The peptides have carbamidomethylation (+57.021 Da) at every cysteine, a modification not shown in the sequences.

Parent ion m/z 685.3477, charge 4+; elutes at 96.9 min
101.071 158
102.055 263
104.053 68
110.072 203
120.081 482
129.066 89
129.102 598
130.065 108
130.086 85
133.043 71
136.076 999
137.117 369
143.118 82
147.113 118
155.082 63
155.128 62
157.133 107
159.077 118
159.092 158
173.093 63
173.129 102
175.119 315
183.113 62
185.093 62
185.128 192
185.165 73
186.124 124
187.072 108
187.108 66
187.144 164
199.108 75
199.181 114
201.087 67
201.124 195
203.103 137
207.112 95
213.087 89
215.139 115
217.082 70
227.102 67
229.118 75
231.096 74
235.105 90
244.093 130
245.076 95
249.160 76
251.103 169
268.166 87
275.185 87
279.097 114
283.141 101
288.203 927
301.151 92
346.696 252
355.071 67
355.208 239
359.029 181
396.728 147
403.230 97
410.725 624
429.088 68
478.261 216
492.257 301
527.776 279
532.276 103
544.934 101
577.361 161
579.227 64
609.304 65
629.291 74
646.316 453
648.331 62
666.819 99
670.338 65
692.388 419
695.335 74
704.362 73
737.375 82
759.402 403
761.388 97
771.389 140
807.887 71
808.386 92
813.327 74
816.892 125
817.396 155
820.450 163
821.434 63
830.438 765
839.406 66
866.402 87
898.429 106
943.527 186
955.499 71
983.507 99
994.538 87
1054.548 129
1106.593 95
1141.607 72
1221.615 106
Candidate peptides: {"LLRGHDQYAYDGKDYIALNEDLR": "85%", "LLRGHN(+0.98)QYAYDGKDYIALNEDLR": "5%"}
Mods: none
Theoretical neutral mass: 2737.3460 Da
Explained intensity: 62%
Bonds covered: 18 of 22
Measured neutral mass: 2737.362 Da
Peak labels for the first candidate:
- 101.071: Q immonium
- 102.055: E immonium
- 110.072: H immonium
- 136.076: Y immonium
- 157.133: internal IA-CO
- 175.119: y1
- 185.128: internal IA
- 186.124: internal GK
- 199.181: a2
- 201.124: internal DL-CO
- 217.082: internal ED-CO
- 229.118: internal DL
- 244.093: internal DQ
- 245.076: internal ED
- 251.103: internal YD-CO
- 279.097: internal YD
- 288.203: y2
- 301.151: internal DGK
- 346.696: b6++
- 403.230: y3
- 410.725: b7++
- 492.257: b8++
- 527.776: b9++
- 532.276: y4
- 544.934: b14+++
- 577.361: b5
- 609.304: b10++
- 629.291: y5-NH3
- 646.316: y5
- 666.819: b11++
- 692.388: b6
- 695.335: b12++
- 759.402: y6
- 761.388: y13++
- 807.887: b14-H2O++
- 808.386: b14-NH3++
- 816.892: b14++
- 817.396: b14++ iso1
- 820.450: b7
- 830.438: y7
- 898.429: b15++
- 943.527: y8
- 983.507: b8
- 1054.548: b9
- 1106.593: y9
- 1221.615: y10

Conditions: Sample origin: Homo sapiens. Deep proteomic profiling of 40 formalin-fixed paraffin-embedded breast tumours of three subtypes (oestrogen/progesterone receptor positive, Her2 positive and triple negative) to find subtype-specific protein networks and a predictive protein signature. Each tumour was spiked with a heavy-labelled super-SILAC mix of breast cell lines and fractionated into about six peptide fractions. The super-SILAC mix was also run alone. Sample details: material: breast tumour tissue (FFPE) spiked with super-SILAC mix. Peptide fragmentation: HCD.